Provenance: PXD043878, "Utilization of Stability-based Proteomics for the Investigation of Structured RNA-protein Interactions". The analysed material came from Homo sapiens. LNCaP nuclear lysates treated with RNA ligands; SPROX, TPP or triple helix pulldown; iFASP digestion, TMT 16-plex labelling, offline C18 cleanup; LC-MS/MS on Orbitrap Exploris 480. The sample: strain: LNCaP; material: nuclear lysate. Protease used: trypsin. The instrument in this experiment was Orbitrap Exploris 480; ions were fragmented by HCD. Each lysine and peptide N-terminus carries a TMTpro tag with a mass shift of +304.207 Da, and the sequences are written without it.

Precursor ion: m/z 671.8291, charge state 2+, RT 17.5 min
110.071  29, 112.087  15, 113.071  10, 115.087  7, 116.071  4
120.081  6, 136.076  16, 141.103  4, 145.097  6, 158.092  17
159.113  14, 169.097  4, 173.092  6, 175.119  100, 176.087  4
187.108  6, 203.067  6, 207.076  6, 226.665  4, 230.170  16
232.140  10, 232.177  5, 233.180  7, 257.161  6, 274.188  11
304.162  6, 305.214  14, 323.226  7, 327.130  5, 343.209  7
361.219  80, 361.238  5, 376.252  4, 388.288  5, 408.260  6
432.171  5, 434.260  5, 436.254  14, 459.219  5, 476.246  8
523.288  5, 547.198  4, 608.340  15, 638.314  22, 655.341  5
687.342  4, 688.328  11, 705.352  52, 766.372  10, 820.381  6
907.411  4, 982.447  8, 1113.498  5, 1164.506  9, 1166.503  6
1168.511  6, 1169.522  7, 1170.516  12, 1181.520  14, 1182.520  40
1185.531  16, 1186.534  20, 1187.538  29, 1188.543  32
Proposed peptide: MSDQTDSVR (0.99)
Elemental formula: C47[13C]7H92N14[15N]2O21S | Error: -6.2 ppm | Intensity explained: 53% | Bond coverage: 8 of 8 | From protein: TATA-binding protein-associated factor 172 (BTAF1, O14981) | Position in protein: 1195-1203 | Organism: Homo sapiens | Residues the ladder does not order: none
Annotation:
ion	m/z
immonium R-NH3	112.09
y1-NH3	158.09
internal-SV-CO	159.11
internal-SV-H2O	169.10
y1	175.12
internal-SV	187.11
internal-SD	203.07
y2-NH3	257.16
y2	274.19
whole tag	305.21
y3-H2O	343.21
y3	361.22
a1	408.26
internal-SDQT	432.17
b1	436.25
y4-NH3	459.22
y4	476.25
b2	523.29
b3	638.31
y6-H2O	687.34
y6-NH3	688.33
y6	705.35
b4	766.37
y7	820.38
y8	907.41
b6	982.45